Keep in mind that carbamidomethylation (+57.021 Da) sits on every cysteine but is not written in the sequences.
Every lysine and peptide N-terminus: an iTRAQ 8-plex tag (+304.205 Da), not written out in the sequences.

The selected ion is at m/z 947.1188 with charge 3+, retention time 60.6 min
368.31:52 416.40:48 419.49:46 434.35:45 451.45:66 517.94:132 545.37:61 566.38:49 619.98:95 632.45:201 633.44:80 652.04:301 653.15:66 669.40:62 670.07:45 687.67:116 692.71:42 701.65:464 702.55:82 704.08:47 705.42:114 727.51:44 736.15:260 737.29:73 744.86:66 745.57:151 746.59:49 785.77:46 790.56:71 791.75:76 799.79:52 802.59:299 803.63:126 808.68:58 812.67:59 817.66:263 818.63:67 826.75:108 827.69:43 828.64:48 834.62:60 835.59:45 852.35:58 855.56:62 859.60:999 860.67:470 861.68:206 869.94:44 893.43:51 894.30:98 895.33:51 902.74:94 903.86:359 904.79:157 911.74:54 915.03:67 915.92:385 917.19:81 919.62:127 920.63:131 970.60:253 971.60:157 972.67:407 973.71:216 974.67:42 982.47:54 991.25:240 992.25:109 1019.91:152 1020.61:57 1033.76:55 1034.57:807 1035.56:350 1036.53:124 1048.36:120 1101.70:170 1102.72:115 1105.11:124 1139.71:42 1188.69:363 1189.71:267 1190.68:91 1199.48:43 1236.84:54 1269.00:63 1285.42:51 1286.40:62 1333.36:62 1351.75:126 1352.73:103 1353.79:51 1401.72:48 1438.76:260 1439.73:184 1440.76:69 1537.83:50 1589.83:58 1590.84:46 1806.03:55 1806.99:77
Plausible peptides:
1. NM(ox)SHEDPGNVSYSEIGGLSEQIR [probable]
2. NMSH(ox)EDPGNVSYSEIGGLSEQIR [outside chance]
Localization is not certain.
Chemical formula: C111[13C]7H187N34[15N]O44S
Error: -1.8 ppm
Intensity explained: 66%
Precursor neutral mass: 2838.335 Da
Cleavage: one end was not made by the enzyme
Labelled peaks for the leading candidate: 416.40 -> y3 | 419.49 -> b1 | 517.94 -> b6^2 | 545.37 -> y4 | 566.38 -> b2 | 632.45 -> y5 | 633.44 -> y5 iso1 | 652.04 -> b9^2 | 701.65 -> b10^2 | 727.51 -> y6-H2O | 736.15 -> b11-H2O^2 | 744.86 -> b11^2 | 745.57 -> y6 | 746.59 -> y6 iso1 | 790.56 -> b4 | 802.59 -> y7 | 803.63 -> y7 iso1 | 817.66 -> b12-H2O^2 or y15-H2O^2 | 826.75 -> y15^2 or b12^2 | 859.60 -> y8 | 860.67 -> y8 iso1 | 869.94 -> b13^2 | 903.86 -> y17^2 | 919.62 -> b5 | 972.67 -> y9 | 973.71 -> y9 iso1 | 991.25 -> b15^2 | 1019.91 -> b16^2 | 1034.57 -> b6 | 1035.56 -> b6 iso1 | 1048.36 -> b17^2 | 1101.70 -> y10 | 1102.72 -> y10 iso1 | 1188.69 -> y11 | 1189.71 -> y11 iso1 | 1333.36 -> b22^2 | 1351.75 -> y12 | 1352.73 -> y12 iso1 | 1401.72 -> b10 | 1438.76 -> y13 | 1439.73 -> y13 iso1 | 1537.83 -> y14 | 1806.03 -> y17

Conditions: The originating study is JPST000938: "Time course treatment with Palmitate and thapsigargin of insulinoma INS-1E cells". The biological material was derived from Rattus rattus. The protein sample was treated with trypsin for digestion. Acquisition: CID on LTQ Orbitrap Velos. Fragment masses are of low resolution, good to about 0.5 m/z.